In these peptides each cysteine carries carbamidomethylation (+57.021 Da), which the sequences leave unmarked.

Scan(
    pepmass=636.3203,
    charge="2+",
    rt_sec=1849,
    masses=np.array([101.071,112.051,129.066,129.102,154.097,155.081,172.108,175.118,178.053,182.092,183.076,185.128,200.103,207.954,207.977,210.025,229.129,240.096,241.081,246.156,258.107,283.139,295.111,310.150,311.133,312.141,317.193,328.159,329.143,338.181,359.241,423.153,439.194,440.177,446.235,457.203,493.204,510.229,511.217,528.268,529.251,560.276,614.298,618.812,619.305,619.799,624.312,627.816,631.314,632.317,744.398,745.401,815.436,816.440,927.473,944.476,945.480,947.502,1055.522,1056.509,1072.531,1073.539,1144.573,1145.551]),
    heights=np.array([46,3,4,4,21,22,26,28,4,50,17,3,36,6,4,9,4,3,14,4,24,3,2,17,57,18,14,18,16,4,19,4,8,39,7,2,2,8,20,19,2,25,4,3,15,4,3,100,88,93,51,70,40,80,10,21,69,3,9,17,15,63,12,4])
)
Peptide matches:
  QAQEAIANEAAR, 99%
Modified residues: none | Molecular formula: C51H86N18O20 | Theoretical neutral mass: 1270.6266 Da | Precursor mass error: -0.4 ppm | Cleavages seen: 10 of 11 | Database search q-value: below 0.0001 | Observed mass: 1270.626 Da
Annotation:
- 175.12: y1
- 246.16: y2
- 317.19: y3
- 446.24: y4
- 560.28: y5
- 631.31: y6
- 744.40: y7
- 815.44: y8
- 944.48: y9
- 1072.53: y10
- 200.10: b2
- 328.16: b3
- 457.20: b4
- 229.13: y2-NH3
- 182.09: b2-H2O
- 183.08: b2-NH3
- 310.15: b3-H2O
- 311.13: b3-NH3
- 439.19: b4-H2O
- 440.18: b4-NH3
- 510.23: b5-H2O
- 511.22: b5-NH3
- 101.07: a1
- 172.11: a2
- 185.13: internal-AI
- 240.10: internal-QE-H2O
- 258.11: internal-QE
- 329.14: internal-AQE

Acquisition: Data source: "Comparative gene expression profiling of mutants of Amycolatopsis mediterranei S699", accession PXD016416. The sample was taken from Amycolatopsis mediterranei S699. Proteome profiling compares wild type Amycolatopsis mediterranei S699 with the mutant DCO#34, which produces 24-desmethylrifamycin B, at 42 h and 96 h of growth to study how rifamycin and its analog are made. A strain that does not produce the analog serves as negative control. The digesting enzyme was trypsin. The data come from Q Exactive.